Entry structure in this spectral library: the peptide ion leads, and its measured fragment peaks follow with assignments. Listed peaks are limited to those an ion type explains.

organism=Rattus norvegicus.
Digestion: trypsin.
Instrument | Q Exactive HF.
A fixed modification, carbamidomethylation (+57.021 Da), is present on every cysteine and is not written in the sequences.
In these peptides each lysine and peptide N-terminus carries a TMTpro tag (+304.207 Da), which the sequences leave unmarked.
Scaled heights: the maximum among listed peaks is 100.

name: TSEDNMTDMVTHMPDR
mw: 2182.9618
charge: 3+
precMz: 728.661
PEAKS
110.07(26) <immonium H>
112.09(2) <immonium R-NH3>
158.09(2) <y(1)-NH3>
175.12(33) <y(1)>
199.07(2) <internal-SE-H2O>
211.12(2) <internal-TH-CO>
217.08(4) <internal-SE>
230.08(5) <internal-DN>
239.11(8) <internal-TH>
269.11(5) <internal-HM>
273.12(2) <y(2)-NH3>
305.21(4) <whole tag>
330.11(2) <internal-MTD-H2O>
338.18(3) <internal-VTH>
348.12(4) <internal-MTD>
370.15(7) <internal-THM>
370.17(8) <y(3)-NH3>
387.20(36) <y(3)>
406.26(13) <b(1)>
469.22(3) <internal-MVTH>
475.28(4) <b(2)-H2O>
493.29(10) <b(2)>
501.21(3) <y(4)-NH3>
518.24(33) <y(4)>
594.34(3) <a(3)>
604.33(3) <b(3)-H2O>
622.34(23) <b(3)>
638.27(2) <y(5)-NH3>
655.30(44) <y(5)>
719.35(2) <b(4)-H2O>
737.36(58) <b(4)>
739.32(3) <y(6)-NH3>
756.35(77) <y(6)>
823.41(7) <a(5)>
833.40(3) <b(5)-H2O>
851.41(100) <b(5)>
855.41(35) <y(7)>
954.45(4) <a(6)>
982.45(20) <b(6)>
986.45(31) <y(8)>
1066.47(5) <b(7)-NH3>
1083.49(6) <b(7)>
1101.48(38) <y(9)>
1181.50(5) <b(8)-NH3>
1184.52(4) <y(10)-H2O>
1198.52(31) <b(8)>
1202.53(34) <y(10)>
1312.54(2) <b(9)-NH3>
1329.56(8) <b(9)>
1333.57(7) <y(11)>
1428.63(3) <b(10)>
1447.61(3) <y(12)>
1511.67(3) <b(11)-H2O>
1529.68(3) <b(11)>
1666.75(4) <b(12)>
1778.71(2) <y(15)>
2183.97(3) <precursor>
Chance of being right: 99%